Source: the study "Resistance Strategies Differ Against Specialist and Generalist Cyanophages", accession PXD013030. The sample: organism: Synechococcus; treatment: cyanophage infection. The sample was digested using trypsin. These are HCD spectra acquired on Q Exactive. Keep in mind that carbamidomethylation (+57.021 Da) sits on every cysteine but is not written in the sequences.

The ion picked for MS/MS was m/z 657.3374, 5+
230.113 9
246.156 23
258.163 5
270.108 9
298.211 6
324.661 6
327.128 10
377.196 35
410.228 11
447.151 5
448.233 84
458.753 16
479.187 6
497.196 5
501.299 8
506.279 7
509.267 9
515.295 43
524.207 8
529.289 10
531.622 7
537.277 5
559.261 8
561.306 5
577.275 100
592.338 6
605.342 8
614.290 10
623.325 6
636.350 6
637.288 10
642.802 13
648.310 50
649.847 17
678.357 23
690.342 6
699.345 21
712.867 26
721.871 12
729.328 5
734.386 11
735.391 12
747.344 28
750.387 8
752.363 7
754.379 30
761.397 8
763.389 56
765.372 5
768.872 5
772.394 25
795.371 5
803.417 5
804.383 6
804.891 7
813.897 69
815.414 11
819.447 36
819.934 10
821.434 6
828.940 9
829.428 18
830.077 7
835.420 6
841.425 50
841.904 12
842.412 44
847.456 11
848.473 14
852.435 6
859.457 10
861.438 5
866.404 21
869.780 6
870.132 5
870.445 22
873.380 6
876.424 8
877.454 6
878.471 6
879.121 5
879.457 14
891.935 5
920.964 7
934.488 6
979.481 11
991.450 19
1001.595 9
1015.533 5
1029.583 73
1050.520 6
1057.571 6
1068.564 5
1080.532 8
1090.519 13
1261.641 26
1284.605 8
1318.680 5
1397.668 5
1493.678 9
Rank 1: ITHDRPVPLPGDGSTITQLGHVDDLAEAMAR
Confidence: 99%
PTMs: none; Chemical formula: C140H228N42O47S; Theoretical neutral mass: 3281.6463 Da; Mass error: +1.3 ppm; Explained intensity: 63%; Bond coverage: 23 of 30; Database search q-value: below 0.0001
Peak assignments: 577.275 is y5, 448.233 is y4, 1029.583 is b9, 813.897 is y15++, 841.425 is b24+++, 648.310 is y6, 515.295 is b9++, 819.447 is b7, 377.196 is y3, 1261.641 is b24++, 712.867 is b14-H2O++, 772.394 is b15++, 246.156 is y2, 678.357 is b13++, 870.445 is y16++, 699.345 is y13++, 991.450 is y9, 649.847 is b12++, 458.753 is b8++, 879.457 is b17++, 1090.519 is y10, 642.802 is y12++, 721.871 is b14++, 410.228 is b7++, 327.128 is internal-PGDG, 819.934 is b16-H2O++, 614.290 is y11++, 828.940 is b16++, 270.108 is internal-PGD, 230.113 is internal-TQ, 876.424 is y8, 559.261 is y5-H2O, 761.397 is y7, 1284.605 is y12, 804.891 is y15-H2O++, 920.964 is y17++, 690.342 is y13-H2O++, 592.338 is b11++, 934.488 is b18-H2O++, 623.325 is b5, 324.661 is y6++, 879.121 is b25+++, 861.438 is y16-H2O++